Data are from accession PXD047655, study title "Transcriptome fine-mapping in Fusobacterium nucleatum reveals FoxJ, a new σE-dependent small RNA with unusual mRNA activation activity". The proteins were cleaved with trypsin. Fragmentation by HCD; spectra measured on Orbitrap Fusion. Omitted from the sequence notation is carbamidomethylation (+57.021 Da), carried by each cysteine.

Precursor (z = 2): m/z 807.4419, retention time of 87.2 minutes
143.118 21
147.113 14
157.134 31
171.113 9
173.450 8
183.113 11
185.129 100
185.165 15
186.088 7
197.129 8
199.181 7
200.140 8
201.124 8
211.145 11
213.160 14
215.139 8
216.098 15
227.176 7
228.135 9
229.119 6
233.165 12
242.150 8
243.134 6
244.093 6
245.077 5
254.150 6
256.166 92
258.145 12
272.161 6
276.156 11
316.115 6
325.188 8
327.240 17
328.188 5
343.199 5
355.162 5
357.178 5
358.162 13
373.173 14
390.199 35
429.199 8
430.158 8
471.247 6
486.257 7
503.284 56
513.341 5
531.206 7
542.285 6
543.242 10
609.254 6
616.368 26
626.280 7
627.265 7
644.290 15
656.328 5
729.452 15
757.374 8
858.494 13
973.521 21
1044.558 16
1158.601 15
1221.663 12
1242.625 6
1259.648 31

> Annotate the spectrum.
185.129 -> b2; 256.166 -> b3; 503.284 -> y4; 390.199 -> y3; 1259.648 -> y11; 157.134 -> a2; 616.368 -> y5; 143.118 -> internal-AV-CO; 973.521 -> y8; 1044.558 -> y9; 216.098 -> internal-TN; 1158.601 -> y10; 729.452 -> y6; 147.113 -> y1; 373.173 -> y3-NH3; 358.162 -> internal-DEL; 858.494 -> y7; 258.145 -> y2-H2O; 276.156 -> y2; 183.113 -> internal-VT-H2O; 228.135 -> internal-LN; 171.113 -> internal-AV; 242.150 -> internal-AAV; 201.124 -> internal-VT; 429.199 -> internal-ADEL; 430.158 -> internal-NADE; 200.140 -> internal-LN-CO; 215.139 -> internal-EL-CO; 227.176 -> internal-LI; 199.181 -> internal-LI-CO; 186.088 -> internal-NA; 486.257 -> y4-NH3; 243.134 -> internal-EL; 244.093 -> internal-NE; 272.161 -> internal-AVT; 1242.625 -> y11-NH3; 316.115 -> internal-ADE; 254.150 -> internal-AVT-H2O; 471.247 -> internal-DELI; 245.077 -> internal-DE; 343.199 -> internal-AAVT; 357.178 -> internal-LNE

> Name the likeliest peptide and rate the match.
* IAAVTNADELILNEK (0.99)

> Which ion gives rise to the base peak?
Ion: b2. m/z: 185.129. Corresponds to the first 2 residues (IA), charge 1+.

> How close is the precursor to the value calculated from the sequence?
Since the calculated m/z is 807.4409, the error works out to +1.3 ppm.

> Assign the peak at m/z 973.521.
The peak at m/z 973.521 is assigned to y8, which represents the last 8 residues (DELILNEK), charge 1+.